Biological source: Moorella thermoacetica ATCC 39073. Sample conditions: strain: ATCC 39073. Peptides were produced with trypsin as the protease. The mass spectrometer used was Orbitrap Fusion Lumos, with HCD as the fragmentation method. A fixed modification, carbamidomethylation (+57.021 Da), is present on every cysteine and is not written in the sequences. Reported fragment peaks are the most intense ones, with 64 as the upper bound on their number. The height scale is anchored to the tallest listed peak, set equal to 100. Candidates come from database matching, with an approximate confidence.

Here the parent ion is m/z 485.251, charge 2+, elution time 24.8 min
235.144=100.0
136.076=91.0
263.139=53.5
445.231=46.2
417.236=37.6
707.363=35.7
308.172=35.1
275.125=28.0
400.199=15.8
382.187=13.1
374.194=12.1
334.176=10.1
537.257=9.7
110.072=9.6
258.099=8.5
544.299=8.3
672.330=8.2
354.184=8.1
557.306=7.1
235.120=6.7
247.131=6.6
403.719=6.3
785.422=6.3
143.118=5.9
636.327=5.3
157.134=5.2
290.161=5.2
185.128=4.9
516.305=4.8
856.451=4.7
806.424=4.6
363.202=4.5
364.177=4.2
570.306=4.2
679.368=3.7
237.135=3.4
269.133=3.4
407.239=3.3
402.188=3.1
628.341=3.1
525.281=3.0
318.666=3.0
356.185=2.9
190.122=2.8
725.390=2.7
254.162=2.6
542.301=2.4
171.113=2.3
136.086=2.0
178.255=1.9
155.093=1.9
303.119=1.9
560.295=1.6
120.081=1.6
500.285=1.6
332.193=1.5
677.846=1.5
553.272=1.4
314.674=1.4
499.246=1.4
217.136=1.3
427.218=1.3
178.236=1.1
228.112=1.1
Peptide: YVAVHHPF
Conf.: confident
Formula: C48H64N12O10; Monoisotopic mass: 968.4868 Da; Measured neutral mass: 968.487 Da; Order not fixed by the main ion series: P7-F8
Ion assignments:
235.144=100.0 = a(2)
136.076=91.0 = imm(Y)
263.139=53.5 = b(2)
445.231=46.2 = int(AVHH)
417.236=37.6 = n/a
707.363=35.7 = b(6)
308.172=35.1 = int(AVH)
275.125=28.0 = int(HH)
400.199=15.8 = y(3)
382.187=13.1 = y(3)-H2O
374.194=12.1 = int(VHH)
334.176=10.1 = b(3)
537.257=9.7 = y(4)
110.072=9.6 = imm(H)
258.099=8.5 = n/a
544.299=8.3 = n/a
672.330=8.2 = n/a
354.184=8.1 = b(6) 2+
557.306=7.1 = n/a
235.120=6.7 = int(HP)
247.131=6.6 = int(HH-CO)
403.719=6.3 = y(7) 2+
785.422=6.3 = n/a
143.118=5.9 = int(VA-CO)
636.327=5.3 = y(5)
157.134=5.2 = n/a
290.161=5.2 = n/a
185.128=4.9 = n/a
516.305=4.8 = n/a
856.451=4.7 = n/a
806.424=4.6 = y(7)
363.202=4.5 = n/a
364.177=4.2 = n/a
570.306=4.2 = b(5)
679.368=3.7 = a(6)
237.135=3.4 = int(VH)
269.133=3.4 = y(4) 2+
407.239=3.3 = int(VAVH)
402.188=3.1 = n/a
628.341=3.1 = n/a
525.281=3.0 = n/a
318.666=3.0 = y(5) 2+
356.185=2.9 = n/a
190.122=2.8 = n/a
725.390=2.7 = n/a
254.162=2.6 = n/a
542.301=2.4 = n/a
171.113=2.3 = int(VA)
136.086=2.0 = n/a
178.255=1.9 = n/a
155.093=1.9 = n/a
303.119=1.9 = n/a
560.295=1.6 = n/a
120.081=1.6 = imm(F)
500.285=1.6 = n/a
332.193=1.5 = n/a
677.846=1.5 = n/a
553.272=1.4 = n/a
314.674=1.4 = n/a
499.246=1.4 = n/a
217.136=1.3 = n/a
427.218=1.3 = n/a
178.236=1.1 = n/a
228.112=1.1 = n/a